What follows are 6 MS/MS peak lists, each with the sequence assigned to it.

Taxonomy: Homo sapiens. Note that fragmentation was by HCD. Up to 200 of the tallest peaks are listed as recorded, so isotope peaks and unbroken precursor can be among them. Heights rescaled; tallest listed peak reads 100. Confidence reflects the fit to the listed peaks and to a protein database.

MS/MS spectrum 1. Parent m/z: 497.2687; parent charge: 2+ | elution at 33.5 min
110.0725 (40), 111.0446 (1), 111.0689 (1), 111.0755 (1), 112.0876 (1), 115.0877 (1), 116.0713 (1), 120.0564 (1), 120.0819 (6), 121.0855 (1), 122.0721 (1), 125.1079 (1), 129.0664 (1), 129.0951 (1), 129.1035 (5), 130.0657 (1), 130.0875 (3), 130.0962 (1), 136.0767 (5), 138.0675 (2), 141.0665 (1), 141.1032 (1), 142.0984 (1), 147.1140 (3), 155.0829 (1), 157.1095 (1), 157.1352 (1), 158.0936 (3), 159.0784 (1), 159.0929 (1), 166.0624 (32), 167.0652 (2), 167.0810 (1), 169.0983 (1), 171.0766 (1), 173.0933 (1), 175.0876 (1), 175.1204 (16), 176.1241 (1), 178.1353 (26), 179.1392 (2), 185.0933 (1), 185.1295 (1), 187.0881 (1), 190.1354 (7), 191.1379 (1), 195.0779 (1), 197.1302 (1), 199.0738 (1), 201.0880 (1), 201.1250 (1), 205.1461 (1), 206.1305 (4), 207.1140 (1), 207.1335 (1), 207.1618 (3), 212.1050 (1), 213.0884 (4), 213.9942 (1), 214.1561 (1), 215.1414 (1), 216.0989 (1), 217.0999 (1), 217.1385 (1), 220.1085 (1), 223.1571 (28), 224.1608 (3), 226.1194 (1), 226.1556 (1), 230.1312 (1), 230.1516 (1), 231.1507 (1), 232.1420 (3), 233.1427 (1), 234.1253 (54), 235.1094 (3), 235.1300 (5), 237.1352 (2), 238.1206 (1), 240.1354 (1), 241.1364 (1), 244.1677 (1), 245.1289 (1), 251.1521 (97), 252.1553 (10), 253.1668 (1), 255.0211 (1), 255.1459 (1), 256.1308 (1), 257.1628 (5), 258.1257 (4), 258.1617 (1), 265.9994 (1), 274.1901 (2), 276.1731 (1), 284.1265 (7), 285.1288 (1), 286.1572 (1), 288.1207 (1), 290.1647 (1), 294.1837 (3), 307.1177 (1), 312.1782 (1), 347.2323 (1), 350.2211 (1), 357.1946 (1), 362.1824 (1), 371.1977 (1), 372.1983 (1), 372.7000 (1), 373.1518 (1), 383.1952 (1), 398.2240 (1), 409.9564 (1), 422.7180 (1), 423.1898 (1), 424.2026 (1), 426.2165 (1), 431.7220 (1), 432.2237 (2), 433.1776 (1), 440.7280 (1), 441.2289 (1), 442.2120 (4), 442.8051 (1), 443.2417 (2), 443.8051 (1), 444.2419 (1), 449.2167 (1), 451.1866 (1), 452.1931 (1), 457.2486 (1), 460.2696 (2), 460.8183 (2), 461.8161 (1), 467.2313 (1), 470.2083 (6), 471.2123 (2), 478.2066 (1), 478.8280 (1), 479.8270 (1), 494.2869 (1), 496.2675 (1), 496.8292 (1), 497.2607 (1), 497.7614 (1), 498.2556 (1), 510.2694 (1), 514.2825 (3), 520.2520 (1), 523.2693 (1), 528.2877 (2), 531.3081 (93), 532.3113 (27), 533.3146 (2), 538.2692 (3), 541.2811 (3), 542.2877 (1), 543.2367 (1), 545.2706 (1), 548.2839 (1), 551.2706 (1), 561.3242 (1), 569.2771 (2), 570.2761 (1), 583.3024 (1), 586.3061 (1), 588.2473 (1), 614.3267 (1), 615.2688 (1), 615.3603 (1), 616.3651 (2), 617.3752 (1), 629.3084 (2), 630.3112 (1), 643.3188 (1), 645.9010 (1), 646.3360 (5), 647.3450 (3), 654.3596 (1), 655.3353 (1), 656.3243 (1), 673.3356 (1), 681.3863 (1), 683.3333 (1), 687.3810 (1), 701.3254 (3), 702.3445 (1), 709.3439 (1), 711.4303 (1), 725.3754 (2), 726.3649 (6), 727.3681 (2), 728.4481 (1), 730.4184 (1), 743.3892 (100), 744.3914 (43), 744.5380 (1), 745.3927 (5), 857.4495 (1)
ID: LHPDAWVR (0.99)
Ions assigned: {"743.3892": "y6", "251.1521": "b2", "531.3081": "y4", "744.3914": "y6 M+1", "110.0725": "Imm-H", "223.1571": "a2", "532.3113": "y4 M+1", "175.1204": "y1", "252.1553": "b2 M+1", "284.1265": "internal PDA", "726.3649": "y6-NH3", "470.2083": "internal PDAW", "646.3360": "y5", "745.3927": "y6 M+2", "257.1628": "y2-NH3", "258.1257": "internal AW", "213.0884": "internal PD", "158.0936": "y1-NH3", "514.2825": "y4-NH3", "647.3450": "y5 M+1", "224.1608": "a2 M+1", "569.2771": "internal PDAWV", "629.3084": "y5-NH3", "460.2696": "y3", "471.2123": "internal PDAW M+1", "727.3681": "y6-NH3 M+1", "725.3754": "y6-H2O", "533.3146": "y4 M+2", "274.1901": "y2", "443.2417": "y3-NH3", "111.0755": "Imm-H M+1", "258.1617": "internal WV-CO", "372.1983": "y6^2", "431.7220": "y7-H2O^2", "357.1946": "internal AWV", "185.0933": "internal PD-CO", "285.1288": "internal PDA M+1", "440.7280": "y7^2", "702.3445": "b6-H2O", "372.7000": "y6^2 M+1", "159.0929": "Imm-W", "176.1241": "y1 M+1", "373.1518": "internal DAW", "157.1095": "y1-H2O", "570.2761": "internal PDAWV M+1", "112.0876": "Imm-R-NH3", "441.2289": "y7^2 M+1", "230.1312": "internal AW-CO", "286.1572": "internal WV", "444.2419": "y3-NH3 M+1", "630.3112": "y5-NH3 M+1"}

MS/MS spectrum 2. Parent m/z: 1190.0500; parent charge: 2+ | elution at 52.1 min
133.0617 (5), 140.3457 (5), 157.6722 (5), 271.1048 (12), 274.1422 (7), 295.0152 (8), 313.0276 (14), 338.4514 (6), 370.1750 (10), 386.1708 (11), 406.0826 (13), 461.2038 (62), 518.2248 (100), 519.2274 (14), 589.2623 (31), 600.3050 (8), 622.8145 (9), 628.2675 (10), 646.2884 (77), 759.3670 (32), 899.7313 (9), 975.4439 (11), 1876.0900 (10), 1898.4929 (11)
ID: SNSVSSLDLEGESVSELGAGPSGSN (0.90)
Ions assigned: {"518.2248": "y6", "646.2884": "y8", "461.2038": "y5", "759.3670": "y9", "589.2623": "y7", "519.2274": "y6 M+1", "271.1048": "b3-H2O", "975.4439": "y11", "370.1750": "b4-H2O", "628.2675": "y8-H2O", "274.1422": "internal SVS", "133.0617": "y1"}

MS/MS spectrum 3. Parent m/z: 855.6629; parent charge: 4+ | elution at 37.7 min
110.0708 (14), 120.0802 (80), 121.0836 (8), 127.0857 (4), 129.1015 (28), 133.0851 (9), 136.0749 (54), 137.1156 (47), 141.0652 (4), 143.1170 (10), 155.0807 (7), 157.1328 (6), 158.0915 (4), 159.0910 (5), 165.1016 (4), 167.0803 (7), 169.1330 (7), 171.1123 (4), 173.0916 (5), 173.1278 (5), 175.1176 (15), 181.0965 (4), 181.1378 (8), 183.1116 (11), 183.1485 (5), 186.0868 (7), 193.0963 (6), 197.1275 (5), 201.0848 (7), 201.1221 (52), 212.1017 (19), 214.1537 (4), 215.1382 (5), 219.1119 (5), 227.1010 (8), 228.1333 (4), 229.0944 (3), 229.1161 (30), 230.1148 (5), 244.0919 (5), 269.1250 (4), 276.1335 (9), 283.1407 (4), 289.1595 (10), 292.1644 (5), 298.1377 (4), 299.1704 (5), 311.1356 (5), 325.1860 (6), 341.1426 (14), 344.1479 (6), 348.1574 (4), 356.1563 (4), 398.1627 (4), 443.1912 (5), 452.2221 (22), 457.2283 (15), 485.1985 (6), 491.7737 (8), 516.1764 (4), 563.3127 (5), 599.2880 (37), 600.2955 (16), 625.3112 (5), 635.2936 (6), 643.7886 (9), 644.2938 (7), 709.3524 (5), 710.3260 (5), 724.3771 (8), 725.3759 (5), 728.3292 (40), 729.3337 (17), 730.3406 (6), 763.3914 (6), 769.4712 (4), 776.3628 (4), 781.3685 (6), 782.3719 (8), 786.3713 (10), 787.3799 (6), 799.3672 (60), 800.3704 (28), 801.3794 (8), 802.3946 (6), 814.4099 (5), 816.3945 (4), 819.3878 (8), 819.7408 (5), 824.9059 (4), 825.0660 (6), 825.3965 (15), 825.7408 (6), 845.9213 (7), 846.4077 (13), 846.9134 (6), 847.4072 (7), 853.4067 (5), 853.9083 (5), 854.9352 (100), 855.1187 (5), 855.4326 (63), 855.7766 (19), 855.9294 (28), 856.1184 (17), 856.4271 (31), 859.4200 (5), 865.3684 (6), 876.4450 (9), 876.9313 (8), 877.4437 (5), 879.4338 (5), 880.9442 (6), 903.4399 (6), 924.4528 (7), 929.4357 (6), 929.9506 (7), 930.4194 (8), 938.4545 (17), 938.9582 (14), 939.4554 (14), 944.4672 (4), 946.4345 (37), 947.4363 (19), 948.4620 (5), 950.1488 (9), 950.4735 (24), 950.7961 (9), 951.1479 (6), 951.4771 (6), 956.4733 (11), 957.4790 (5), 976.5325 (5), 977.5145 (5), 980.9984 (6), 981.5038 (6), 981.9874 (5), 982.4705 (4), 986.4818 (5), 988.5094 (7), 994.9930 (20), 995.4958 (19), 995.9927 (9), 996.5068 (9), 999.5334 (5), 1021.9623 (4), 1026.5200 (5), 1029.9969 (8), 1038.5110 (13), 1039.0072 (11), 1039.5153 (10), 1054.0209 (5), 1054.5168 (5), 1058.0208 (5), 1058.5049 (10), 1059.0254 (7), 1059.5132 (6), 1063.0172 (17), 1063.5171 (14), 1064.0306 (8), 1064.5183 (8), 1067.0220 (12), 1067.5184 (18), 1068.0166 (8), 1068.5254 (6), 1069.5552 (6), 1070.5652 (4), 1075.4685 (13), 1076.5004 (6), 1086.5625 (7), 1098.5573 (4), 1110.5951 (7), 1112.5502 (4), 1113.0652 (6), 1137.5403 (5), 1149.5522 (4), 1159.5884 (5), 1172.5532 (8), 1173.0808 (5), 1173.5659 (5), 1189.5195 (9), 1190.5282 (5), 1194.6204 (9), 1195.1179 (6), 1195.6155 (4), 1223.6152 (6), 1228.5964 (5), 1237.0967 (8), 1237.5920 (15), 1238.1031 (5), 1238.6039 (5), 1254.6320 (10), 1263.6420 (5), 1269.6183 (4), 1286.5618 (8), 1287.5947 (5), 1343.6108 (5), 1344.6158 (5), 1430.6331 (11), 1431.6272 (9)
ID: DLYDDKDGLRKEELNAISGPNEFAEFYNR with an M+1 precursor (0.90)
Ions assigned: {"120.0802": "Imm-F", "799.3672": "y6", "136.0749": "Imm-Y", "201.1221": "a2", "728.3292": "y5", "599.2880": "y4", "946.4345": "y7", "229.1161": "b2", "800.3704": "y6 M+1", "452.2221": "y3", "994.9930": "b17^2", "947.4363": "y7 M+1", "995.4958": "b17^2 M+1", "212.1017": "internal PN", "1067.5184": "b19^2 M+1", "729.3337": "y5 M+1", "938.4545": "b16^2", "600.2955": "y4 M+1", "825.3965": "b22^3 M+1", "175.1176": "y1", "1237.5920": "b22^2 M+1", "939.4554": "b16^2 M+2", "341.1426": "internal PNE", "938.9582": "b16^2 M+1", "1075.4685": "y8", "1038.5110": "b18^2", "1067.0220": "b19^2", "1430.6331": "y12", "1039.0072": "b18^2 M+1", "1039.5153": "b18^2 M+2", "143.1170": "internal GL-CO", "289.1595": "y2", "1058.5049": "b19-NH3^2", "1431.6272": "y12 M+1", "643.7886": "y10^2", "995.9927": "b17^2 M+2", "1189.5195": "y9", "1172.5532": "b21^2", "801.3794": "y6 M+2", "1286.5618": "y10", "1068.0166": "b19^2 M+2", "121.0836": "Imm-F M+1", "1029.9969": "b18-NH3^2", "782.3719": "y6-H2O M+1", "1237.0967": "b22^2", "201.0848": "internal AE", "929.9506": "b16-NH3^2", "155.0807": "internal GP", "644.2938": "y10^2 M+1", "186.0868": "internal NA", "845.9213": "b14^2", "825.0660": "b22^3", "781.3685": "y6-H2O", "730.3406": "y5 M+2", "1068.5254": "b19^2 M+3", "929.4357": "b16-H2O^2", "173.0916": "internal AE-CO", "710.3260": "y5-H2O", "1058.0208": "b19-H2O^2", "1238.1031": "b22^2 M+2", "244.0919": "internal NE", "1344.6158": "y11 M+1", "1238.6039": "b22^2 M+3", "299.1704": "internal LNA", "986.4818": "b17-NH3^2", "1343.6108": "y11", "311.1356": "internal FY", "1190.5282": "y9 M+1", "219.1119": "internal FA", "127.0857": "internal GP-CO", "171.1123": "internal GL", "228.1333": "internal LN", "158.0915": "y1-NH3", "283.1407": "internal FY-CO", "398.1627": "internal GPNE", "269.1250": "internal GPN", "356.1563": "y5-NH3^2"}

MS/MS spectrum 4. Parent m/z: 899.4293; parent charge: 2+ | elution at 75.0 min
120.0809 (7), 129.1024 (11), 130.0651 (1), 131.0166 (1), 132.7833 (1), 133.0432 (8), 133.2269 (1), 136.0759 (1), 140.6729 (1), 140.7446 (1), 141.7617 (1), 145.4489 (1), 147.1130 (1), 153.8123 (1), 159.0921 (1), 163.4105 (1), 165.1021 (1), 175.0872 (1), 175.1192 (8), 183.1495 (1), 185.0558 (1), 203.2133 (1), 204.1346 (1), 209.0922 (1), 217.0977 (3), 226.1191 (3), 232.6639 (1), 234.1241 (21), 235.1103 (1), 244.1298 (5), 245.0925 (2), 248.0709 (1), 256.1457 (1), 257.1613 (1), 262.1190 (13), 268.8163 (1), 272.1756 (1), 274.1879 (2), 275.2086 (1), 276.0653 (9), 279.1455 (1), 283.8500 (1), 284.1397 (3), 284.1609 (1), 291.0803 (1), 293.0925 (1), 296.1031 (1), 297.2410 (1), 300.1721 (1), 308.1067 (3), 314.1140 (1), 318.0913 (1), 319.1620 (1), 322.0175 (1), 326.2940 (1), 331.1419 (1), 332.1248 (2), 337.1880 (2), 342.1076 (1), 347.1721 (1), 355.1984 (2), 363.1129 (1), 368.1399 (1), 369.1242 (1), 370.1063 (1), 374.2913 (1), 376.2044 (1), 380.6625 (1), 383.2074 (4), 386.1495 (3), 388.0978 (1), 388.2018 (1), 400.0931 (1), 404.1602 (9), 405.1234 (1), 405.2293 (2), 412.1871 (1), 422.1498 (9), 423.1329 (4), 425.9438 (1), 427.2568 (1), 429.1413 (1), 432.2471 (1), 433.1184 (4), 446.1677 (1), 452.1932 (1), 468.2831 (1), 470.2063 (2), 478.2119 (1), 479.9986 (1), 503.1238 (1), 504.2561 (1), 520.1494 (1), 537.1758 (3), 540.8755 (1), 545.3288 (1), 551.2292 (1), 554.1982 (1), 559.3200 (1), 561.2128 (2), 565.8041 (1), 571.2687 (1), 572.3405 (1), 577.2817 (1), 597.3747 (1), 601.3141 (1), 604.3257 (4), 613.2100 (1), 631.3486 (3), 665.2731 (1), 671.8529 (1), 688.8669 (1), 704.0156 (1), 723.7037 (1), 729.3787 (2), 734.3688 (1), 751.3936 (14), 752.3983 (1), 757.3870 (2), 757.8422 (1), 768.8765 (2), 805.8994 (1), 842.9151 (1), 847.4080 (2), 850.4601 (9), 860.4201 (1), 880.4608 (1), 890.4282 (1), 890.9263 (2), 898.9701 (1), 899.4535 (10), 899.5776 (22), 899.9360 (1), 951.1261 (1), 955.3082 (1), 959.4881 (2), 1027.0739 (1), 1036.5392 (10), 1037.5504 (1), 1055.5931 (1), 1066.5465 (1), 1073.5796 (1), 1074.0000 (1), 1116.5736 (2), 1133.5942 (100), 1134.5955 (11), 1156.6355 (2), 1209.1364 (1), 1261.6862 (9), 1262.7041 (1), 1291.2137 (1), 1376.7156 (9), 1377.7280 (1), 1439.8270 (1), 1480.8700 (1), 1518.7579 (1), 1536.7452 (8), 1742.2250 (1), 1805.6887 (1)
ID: NFC(+57.02)DKPWVFAQMVR (0.99)
Ions assigned: {"1133.5942": "y9", "234.1241": "a2", "751.3936": "y6", "262.1190": "b2", "1134.5955": "y9 M+1", "1036.5392": "y8", "850.4601": "y7", "404.1602": "internal C(+57.02)DK", "1261.6862": "y10", "1376.7156": "y11", "422.1498": "b3", "276.0653": "internal C(+57.02)D", "133.0432": "Imm-C(cam)", "175.1192": "y1", "1536.7452": "y12", "120.0809": "Imm-F", "244.1298": "internal DK", "604.3257": "y5", "423.1329": "internal FC(+57.02)D", "383.2074": "internal PWV", "284.1397": "internal PW", "631.3486": "y10^2", "537.1758": "b4", "308.1067": "internal FC(+57.02)", "768.8765": "y12^2", "1116.5736": "y9-NH3", "245.0925": "b2-NH3", "274.1879": "y2", "890.9263": "p-NH3^2", "405.2293": "y3", "405.1234": "b3-NH3", "1037.5504": "y8 M+1", "890.4282": "p-H2O^2", "520.1494": "b4-NH3", "1377.7280": "y11 M+1", "752.3983": "y6 M+1", "551.2292": "internal FC(+57.02)DK", "331.1419": "internal AQM", "256.1457": "internal PW-CO", "734.3688": "y6-NH3", "478.2119": "internal FAQM", "665.2731": "b5", "248.0709": "internal C(+57.02)D-CO", "601.3141": "internal PWVFA", "257.1613": "y2-NH3", "688.8669": "y11^2", "347.1721": "internal FAQ", "388.2018": "y3-NH3", "159.0921": "Imm-W"}

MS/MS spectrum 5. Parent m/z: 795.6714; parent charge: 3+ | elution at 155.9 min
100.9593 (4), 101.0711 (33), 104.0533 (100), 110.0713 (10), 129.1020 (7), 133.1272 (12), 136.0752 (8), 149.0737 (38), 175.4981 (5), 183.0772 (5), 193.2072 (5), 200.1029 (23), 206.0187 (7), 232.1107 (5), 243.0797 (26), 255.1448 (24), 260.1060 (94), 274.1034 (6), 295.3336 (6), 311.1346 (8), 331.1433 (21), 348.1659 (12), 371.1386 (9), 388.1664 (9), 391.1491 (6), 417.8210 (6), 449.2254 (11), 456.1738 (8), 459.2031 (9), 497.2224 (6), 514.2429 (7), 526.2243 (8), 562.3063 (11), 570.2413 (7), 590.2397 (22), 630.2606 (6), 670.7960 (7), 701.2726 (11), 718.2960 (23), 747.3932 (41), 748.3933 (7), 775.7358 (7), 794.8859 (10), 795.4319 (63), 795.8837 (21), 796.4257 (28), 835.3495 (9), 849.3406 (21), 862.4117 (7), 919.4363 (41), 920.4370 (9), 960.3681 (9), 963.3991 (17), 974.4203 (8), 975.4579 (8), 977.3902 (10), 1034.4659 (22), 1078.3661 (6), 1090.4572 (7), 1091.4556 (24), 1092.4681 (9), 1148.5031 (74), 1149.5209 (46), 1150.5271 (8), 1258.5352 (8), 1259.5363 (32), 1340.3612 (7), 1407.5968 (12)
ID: MQAQMQMQMQGGDGDGGALGHHV with an M+1 precursor (0.90)
Ions assigned: {"104.0533": "Imm-M", "260.1060": "b2", "1148.5031": "y13", "747.3932": "y8", "919.4363": "y10", "101.0711": "Imm-Q", "1259.5363": "y14-NH3", "243.0797": "b2-NH3", "255.1448": "y2", "200.1029": "internal QA", "718.2960": "b6", "1034.4659": "y11", "590.2397": "b5", "331.1433": "b3", "849.3406": "b7", "963.3991": "y19^2", "1407.5968": "y15", "701.2726": "b6-NH3", "449.2254": "y4", "562.3063": "y5", "110.0713": "Imm-H", "977.3902": "b8", "960.3681": "b8-NH3", "459.2031": "b4", "388.1664": "internal QMQ", "920.4370": "y10 M+1", "1258.5352": "y14-H2O", "862.4117": "y9", "748.3933": "y8 M+1", "630.2606": "y14-NH3^2", "391.1491": "internal MQM", "232.1107": "a2"}

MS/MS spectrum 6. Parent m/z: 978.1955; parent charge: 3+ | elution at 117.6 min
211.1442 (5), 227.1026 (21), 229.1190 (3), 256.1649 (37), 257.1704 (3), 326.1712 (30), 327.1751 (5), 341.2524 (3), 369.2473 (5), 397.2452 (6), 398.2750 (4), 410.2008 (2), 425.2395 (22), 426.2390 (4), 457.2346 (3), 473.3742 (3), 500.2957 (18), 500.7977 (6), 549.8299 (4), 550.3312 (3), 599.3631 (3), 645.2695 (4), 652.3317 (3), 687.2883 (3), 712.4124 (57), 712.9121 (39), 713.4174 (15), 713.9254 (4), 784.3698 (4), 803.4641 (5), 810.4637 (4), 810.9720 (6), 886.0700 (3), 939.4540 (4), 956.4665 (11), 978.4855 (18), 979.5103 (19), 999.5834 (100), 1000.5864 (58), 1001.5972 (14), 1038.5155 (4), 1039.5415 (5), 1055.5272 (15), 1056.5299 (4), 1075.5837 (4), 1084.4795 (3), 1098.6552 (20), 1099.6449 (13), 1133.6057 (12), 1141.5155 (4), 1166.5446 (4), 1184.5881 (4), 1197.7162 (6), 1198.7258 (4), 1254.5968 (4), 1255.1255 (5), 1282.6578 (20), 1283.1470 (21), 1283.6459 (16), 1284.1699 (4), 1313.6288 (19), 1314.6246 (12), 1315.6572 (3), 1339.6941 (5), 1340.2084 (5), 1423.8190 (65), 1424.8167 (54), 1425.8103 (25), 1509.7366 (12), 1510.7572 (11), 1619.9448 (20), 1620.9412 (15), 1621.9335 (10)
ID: AALLGNEDTAVEEPVPEVVPVQVETAKK (0.90)
Ions assigned: {"999.5834": "y9", "1423.8190": "y13", "1000.5864": "y9 M+1", "712.4124": "y13^2", "1424.8167": "y13 M+1", "712.9121": "y13^2 M+1", "256.1649": "b3", "326.1712": "internal EPV", "1425.8103": "y13 M+2", "425.2395": "internal VPEV", "227.1026": "internal EP", "1098.6552": "y10", "1619.9448": "y15", "1282.6578": "y24^2", "1313.6288": "b13", "500.2957": "y9^2", "1055.5272": "b11", "1620.9412": "y15 M+1", "713.4174": "y13^2 M+2", "1001.5972": "y9 M+2", "1509.7366": "b15", "1314.6246": "b13 M+1", "956.4665": "b10", "1621.9335": "y15 M+2", "500.7977": "y9^2 M+1", "1197.7162": "y11", "810.9720": "y15^2 M+1", "803.4641": "y7", "327.1751": "internal EPV M+1", "369.2473": "b4", "1056.5299": "b11 M+1", "939.4540": "b10-NH3", "810.4637": "y15^2", "1038.5155": "b11-NH3", "713.9254": "y13^2 M+3", "784.3698": "b8", "1198.7258": "y11 M+1", "549.8299": "y10^2", "426.2390": "internal VPEV M+1", "1184.5881": "b12", "341.2524": "a4", "550.3312": "y10^2 M+1", "257.1704": "b3 M+1", "599.3631": "y11^2", "652.3317": "b7-NH3", "229.1190": "internal VE"}